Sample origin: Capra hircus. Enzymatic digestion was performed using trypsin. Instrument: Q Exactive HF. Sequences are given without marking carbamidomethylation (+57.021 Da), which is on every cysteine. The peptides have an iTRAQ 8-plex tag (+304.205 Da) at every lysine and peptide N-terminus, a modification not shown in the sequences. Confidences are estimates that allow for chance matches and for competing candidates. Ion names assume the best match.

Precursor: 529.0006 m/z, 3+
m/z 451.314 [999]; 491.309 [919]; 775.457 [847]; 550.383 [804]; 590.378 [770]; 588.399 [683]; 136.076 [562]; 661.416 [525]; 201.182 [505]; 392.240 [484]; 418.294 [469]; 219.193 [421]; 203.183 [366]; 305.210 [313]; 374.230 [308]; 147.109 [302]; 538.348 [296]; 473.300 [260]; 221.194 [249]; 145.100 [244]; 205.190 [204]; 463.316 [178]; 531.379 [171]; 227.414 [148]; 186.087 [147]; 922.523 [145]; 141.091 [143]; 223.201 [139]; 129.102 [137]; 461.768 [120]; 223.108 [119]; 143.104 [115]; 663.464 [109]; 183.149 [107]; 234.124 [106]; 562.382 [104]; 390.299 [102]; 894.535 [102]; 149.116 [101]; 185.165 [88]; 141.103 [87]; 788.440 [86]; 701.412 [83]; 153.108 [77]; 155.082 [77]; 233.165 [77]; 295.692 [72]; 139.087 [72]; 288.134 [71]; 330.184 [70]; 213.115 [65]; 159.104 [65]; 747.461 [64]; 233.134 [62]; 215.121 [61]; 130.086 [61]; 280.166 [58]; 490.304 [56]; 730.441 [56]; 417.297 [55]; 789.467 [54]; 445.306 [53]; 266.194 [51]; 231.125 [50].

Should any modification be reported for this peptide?
No modifications to list.

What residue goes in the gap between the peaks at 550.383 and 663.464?
The gap is 113.081, which matches leucine or isoleucine (L/I), residue mass 113.084.

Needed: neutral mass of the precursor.
Multiplying (m/z − 1.00728) by 3 gives a neutral mass of 1583.980 Da.

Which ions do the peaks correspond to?
int(AN) = 186.087 | tag ion = 305.210 | b1 = 392.240 | y1 = 451.314 | a2 = 463.316 | b2-H2O = 473.300 | b2 = 491.309 | y2 = 550.383 | a3 = 562.382 | b3 = 590.378 | b4 = 661.416 | y3 = 663.464 | a5 = 747.461 | b5 = 775.457 | a6 = 894.535 | b6 = 922.523

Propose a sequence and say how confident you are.
SVVANFIVK (confident, 99%)

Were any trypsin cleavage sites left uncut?
No, none.